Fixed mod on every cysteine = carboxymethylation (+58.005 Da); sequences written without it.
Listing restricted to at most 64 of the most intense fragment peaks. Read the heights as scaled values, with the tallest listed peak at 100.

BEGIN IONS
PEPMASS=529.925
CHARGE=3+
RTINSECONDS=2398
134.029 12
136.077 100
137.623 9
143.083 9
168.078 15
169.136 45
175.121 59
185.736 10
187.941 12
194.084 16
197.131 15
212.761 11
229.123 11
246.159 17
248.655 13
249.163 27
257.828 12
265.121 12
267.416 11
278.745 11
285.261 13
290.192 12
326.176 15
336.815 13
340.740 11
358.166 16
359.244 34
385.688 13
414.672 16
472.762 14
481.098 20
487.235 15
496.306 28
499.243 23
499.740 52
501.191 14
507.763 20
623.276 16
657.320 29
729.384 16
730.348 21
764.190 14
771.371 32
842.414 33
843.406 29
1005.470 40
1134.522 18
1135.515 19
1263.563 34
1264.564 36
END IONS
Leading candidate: KPVEEYANCHLAR [0.99]
Calculated mass: 1586.7511 Da
Explained intensity: 57%
Bonds covered: 11 of 12
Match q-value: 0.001
Neutral mass: 1586.753 Da
Residues the ladder does not order: P2-V3
Annotation:
imm. Y 136.077
internal-PV-CO 169.136
y1 175.121
internal-PV 197.131
internal-VE 229.123
y2 246.159
y4^2 248.655
internal-PVE 326.176
internal-VEE 358.166
y3 359.244
y12^3 487.235
y4 496.306
y10-H2O^2 623.276
y5 657.320
y12^2 730.348
y6 771.371
y7 842.414
y8 1005.470
y9 1134.522
y10 1263.563
y10 M+1 1264.564

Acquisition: Enzyme used for proteolysis: trypsin. Data acquired on Orbitrap Fusion.